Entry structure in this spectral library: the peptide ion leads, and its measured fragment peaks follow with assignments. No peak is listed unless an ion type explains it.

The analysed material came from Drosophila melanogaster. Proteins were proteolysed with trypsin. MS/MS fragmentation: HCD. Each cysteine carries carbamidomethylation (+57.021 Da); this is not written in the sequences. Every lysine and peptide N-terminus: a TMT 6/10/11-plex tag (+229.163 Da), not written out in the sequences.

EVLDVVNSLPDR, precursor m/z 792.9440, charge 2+
- 175.119 | 100 (y1)
- 686.393 | 88 (b4)
- 359.212 | 70 (b1)
- 230.170 | 68 (intact tag)
- 370.172 | 44 (y3-NH3)
- 785.461 | 40 (b5)
- 331.217 | 34 (a1)
- 458.281 | 30 (b2)
- 158.092 | 23 (y1-NH3)
- 328.187 | 23 (VLD internal)
- 213.087 | 22 (PD internal)
- 387.198 | 21 (y3)
- 899.495 | 21 (y8)
- 884.529 | 14 (b6)
- 112.087 | 13 (R-NH3 immonium)
- 273.119 | 13 (y2-NH3)
- 571.365 | 12 (b3)
- 430.287 | 11 (a2)
- 185.092 | 10 (PD-CO internal)
- 500.284 | 8 (y4)
Match confidence: very high, 99%

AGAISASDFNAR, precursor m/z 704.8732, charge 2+
- 230.170 | 100 (intact tag)
- 507.269 | 83 (y4)
- 175.119 | 72 (y1)
- 902.481 | 61 (b8)
- 120.081 | 45 (F immonium)
- 429.267 | 41 (b3)
- 542.352 | 37 (b4)
- 629.384 | 28 (b5)
- 273.212 | 27 (a1)
- 158.093 | 24 (y1-NH3)
- 1108.541 | 21 (y11)
- 867.398 | 20 (y8)
- 401.272 | 17 (a3)
- 246.156 | 17 (y2)
- 112.087 | 16 (R-NH3 immonium)
- 301.208 | 16 (b1)
- 700.422 | 15 (b6)
- 358.230 | 15 (b2)
- 980.483 | 12 (y9)
- 490.242 | 11 (y4-NH3)
- 611.375 | 10 (b5-H2O)
Match confidence: very high, 99%

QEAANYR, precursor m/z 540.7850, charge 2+
- 175.119 | 100 (y1)
- 136.076 | 96 (Y immonium)
- 230.170 | 84 (intact tag)
- 487.272 | 84 (b2)
- 558.309 | 70 (b3)
- 158.093 | 47 (y1-NH3)
- 358.228 | 44 (b1)
- 629.346 | 39 (b4)
- 594.300 | 33 (y5)
- 330.234 | 28 (a1)
- 321.156 | 27 (y2-NH3)
- 743.389 | 25 (b5)
- 459.276 | 18 (a2)
- 435.199 | 16 (y3-NH3)
- 186.087 | 15 (AN internal)
- 112.087 | 15 (R-NH3 immonium)
- 338.182 | 14 (y2)
- 530.314 | 13 (a3)
- 601.351 | 11 (a4)
- 115.087 | 11 (AA-CO internal)
- 143.082 | 11 (AA internal)
- 723.342 | 10 (y6)
- 257.124 | 10 (AAN internal)
Match confidence: very high, 99%

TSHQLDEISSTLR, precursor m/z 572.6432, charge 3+
- 175.119 | 100 (y1)
- 110.072 | 84 (H immonium)
- 230.170 | 73 (intact tag)
- 555.311 | 70 (b3)
- 342.188 | 55 (b4++)
- 418.251 | 52 (b2)
- 527.316 | 37 (a3)
- 563.316 | 36 (y5)
- 920.470 | 36 (y8)
- 805.443 | 26 (y7)
- 676.400 | 23 (y6)
- 456.245 | 22 (b6++)
- 158.093 | 21 (y1-NH3)
- 278.159 | 20 (b3++)
- 1033.553 | 19 (y9)
- 271.177 | 19 (y2-NH3)
- 447.731 | 18 (b6-NH3++)
- 331.219 | 14 (b1)
Match confidence: very high, 99%

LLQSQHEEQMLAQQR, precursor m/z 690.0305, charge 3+
- 110.072 | 100 (H immonium)
- 230.171 | 71 (intact tag)
- 175.119 | 29 (y1)
- 799.489 | 29 (b5)
- 1003.500 | 25 (y8)
- 584.399 | 23 (b3)
- 1132.543 | 18 (y9)
- 671.433 | 16 (b4)
- 874.459 | 15 (y7)
- 343.255 | 14 (b1)
- 456.338 | 13 (b2)
- 771.494 | 13 (a5)
- 468.778 | 12 (b6++)
- 661.851 | 11 (b9++)
- 746.396 | 10 (y6)
- 502.274 | 10 (y4)
- 533.798 | 9 (b7++ 13C)
- 158.093 | 9 (y1-NH3)
- 615.359 | 8 (y5)
- 597.820 | 8 (b8++)
- 533.300 | 8 (b7++)
- 781.479 | 6 (b5-H2O)
- 239.114 | 6 (HE-CO internal)
- 315.260 | 6 (a1)
- 267.110 | 6 (HE internal)
Match confidence: very high, 99%